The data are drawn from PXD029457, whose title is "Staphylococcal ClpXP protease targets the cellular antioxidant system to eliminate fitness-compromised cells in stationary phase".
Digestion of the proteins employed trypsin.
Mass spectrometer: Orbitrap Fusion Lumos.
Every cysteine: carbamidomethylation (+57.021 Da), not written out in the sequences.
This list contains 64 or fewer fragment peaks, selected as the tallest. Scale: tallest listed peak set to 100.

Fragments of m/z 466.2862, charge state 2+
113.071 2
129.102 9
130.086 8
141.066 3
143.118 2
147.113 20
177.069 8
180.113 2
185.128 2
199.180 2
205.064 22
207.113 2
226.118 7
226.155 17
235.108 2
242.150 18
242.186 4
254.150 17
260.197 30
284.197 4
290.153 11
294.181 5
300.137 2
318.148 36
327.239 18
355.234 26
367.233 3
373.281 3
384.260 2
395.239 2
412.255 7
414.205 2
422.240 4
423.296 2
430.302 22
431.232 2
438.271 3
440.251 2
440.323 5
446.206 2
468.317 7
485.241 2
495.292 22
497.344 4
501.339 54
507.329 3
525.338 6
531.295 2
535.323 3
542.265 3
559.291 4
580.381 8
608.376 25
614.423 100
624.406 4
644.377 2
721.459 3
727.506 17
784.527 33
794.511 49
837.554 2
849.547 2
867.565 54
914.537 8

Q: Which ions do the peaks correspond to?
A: 129.102 is y1-H2O | 130.086 is y1-NH3 | 141.066 is b2-CH4SO | 147.113 is y1 | 177.069 is a2 | 185.128 is int(IA) | 205.064 is b2 | 242.150 is int(IAG) | 242.186 is y2-H2O | 254.150 is b3-CH4SO | 260.197 is y2 | 284.197 is int(GII) | 290.153 is a3 | 300.137 is b3-H2O | 318.148 is b3 | 355.234 is int(GIIA) | 367.233 is b4-CH4SO | 373.281 is y3 | 430.302 is y4 | 431.232 is b4 | 438.271 is b5-CH4SO | 495.292 is b6-CH4SO | 501.339 is y5 | 531.295 is a6 | 559.291 is b6 | 608.376 is b7-CH4SO | 614.423 is y6 | 721.459 is b8-CH4SO | 727.506 is y7 | 784.527 is y8

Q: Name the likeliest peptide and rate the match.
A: M(ox)GIIAGIIK (near certain)